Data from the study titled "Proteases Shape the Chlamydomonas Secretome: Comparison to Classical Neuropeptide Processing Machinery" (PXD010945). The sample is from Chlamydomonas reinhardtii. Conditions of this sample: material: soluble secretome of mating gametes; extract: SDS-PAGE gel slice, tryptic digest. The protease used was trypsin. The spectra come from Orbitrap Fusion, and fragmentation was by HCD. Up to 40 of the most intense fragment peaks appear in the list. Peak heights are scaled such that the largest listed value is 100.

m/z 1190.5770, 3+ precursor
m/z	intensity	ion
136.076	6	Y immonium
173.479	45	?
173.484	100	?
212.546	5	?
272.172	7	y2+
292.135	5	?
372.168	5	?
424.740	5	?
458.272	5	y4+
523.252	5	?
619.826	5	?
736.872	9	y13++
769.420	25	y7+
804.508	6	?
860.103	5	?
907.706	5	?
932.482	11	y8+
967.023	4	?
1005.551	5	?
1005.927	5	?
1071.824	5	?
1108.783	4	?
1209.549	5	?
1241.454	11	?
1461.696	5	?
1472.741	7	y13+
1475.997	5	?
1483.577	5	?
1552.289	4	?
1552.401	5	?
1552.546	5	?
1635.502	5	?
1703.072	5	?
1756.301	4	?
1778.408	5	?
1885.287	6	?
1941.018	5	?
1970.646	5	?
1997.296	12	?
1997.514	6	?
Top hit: AIYLSGWQVAADANSASQTYPDQSLYPVDSVPR
Probability correct: 0.60
Neutral mass: 3568.709 Da